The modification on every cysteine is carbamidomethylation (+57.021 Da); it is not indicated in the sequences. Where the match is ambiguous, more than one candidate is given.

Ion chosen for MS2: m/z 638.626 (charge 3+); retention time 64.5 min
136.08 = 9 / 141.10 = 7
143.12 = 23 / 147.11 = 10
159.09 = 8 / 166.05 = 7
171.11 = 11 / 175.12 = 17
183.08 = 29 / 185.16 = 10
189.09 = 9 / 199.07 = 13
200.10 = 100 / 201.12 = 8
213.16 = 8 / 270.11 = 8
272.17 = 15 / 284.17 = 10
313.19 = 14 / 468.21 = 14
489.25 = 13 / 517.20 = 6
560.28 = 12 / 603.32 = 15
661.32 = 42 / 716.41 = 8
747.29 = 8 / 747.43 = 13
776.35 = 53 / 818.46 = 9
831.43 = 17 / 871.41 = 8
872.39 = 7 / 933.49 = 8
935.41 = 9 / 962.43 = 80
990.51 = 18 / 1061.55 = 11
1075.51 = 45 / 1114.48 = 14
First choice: VATYDHIGPNVCMGDHK
Assignment confidence: 80%
Neutral mass: 1912.856 Da
Ions assigned: Imm-Y at 136.08, a2+ at 143.12, y1+ at 147.11, b2+ at 171.11, y3++ at 200.10, y2+ at 284.17, int(TYDH) at 517.20, y6+ at 747.29, y15++ at 872.39, y10+ at 1114.48

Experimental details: The material is from Mus musculus. Digested with trypsin. Note that the data were acquired on Q Exactive Plus with HCD fragmentation.